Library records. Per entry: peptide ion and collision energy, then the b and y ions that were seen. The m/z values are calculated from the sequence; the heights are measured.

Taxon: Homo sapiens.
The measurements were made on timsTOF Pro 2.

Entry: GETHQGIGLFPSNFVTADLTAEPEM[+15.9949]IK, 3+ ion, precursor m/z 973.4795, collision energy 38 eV
260.197	214	y2
520.762	341	b10²⁺
524.273	349	y9²⁺
553.237	428	b5
610.258	95	b6
633.328	824	y5
667.829	325	y12²⁺
669.826	198	b13²⁺
717.363	333	y13²⁺
723.342	95	b7
743.360	500	b14²⁺
762.370	301	y6
792.894	365	b15²⁺
833.407	999	y7
843.418	182	b16²⁺
878.936	460	b17²⁺
893.448	87	b9
934.455	484	y8
936.450	333	b18²⁺
939.961	174	y17²⁺
992.992	103	b19²⁺
1013.496	516	y18²⁺
1040.516	190	b10
1043.516	380	b20²⁺
1047.539	285	y9
1079.034	119	b21²⁺
1143.556	190	b22²⁺
1162.566	285	y10
1224.601	174	b12
1233.603	396	y11
1334.651	301	y12

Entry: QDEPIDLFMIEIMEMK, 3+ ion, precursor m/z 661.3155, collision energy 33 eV
278.153	287	y2
326.164	475	y5²⁺
373.135	445	b3
407.196	544	y3
538.236	673	y4
583.272	613	b5
651.320	712	y5
698.299	999	b6
780.363	435	y6
811.383	356	b7
893.447	247	y7
958.452	247	b8
1024.488	267	y8
1089.492	277	b9

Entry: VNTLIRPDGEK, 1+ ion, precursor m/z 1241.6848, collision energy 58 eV
315.166	655	b3
333.177	410	y3
428.250	622	b4
448.204	999	y4
541.334	442	b5
545.257	688	y5
697.436	393	b6
701.358	753	y6
909.515	622	b8
927.526	197	y8
1095.579	164	b10